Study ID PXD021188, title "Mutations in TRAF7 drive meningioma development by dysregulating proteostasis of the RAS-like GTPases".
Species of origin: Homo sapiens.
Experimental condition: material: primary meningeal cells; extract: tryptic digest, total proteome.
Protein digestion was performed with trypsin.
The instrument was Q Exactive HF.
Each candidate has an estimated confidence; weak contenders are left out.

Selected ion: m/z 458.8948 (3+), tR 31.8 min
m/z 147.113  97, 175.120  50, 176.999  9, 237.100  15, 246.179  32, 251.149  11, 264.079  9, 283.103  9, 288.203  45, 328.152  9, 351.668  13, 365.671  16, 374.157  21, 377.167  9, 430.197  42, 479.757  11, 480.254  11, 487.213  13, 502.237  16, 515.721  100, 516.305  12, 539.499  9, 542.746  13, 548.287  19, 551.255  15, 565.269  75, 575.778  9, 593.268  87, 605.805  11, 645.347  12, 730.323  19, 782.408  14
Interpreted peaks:
147.11	y1 +K
246.18	y2 +V
516.31	y5 +NGV
645.35	y6 +E
782.41	y7 +H
430.20	b4
593.27	b5 +Y
730.32	b6 +H
365.67	b6^2
487.21	b8^2 +EN
515.72	b9^2 +G
565.27	a5
Sequence: RESGYHENGVVK
ID confidence: 0.99
Could also be: none in contention
Mods: none
Elemental formula: C58H91N19O20
Error: -4.5 ppm
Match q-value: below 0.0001
Residues the ladder does not order: R1-G4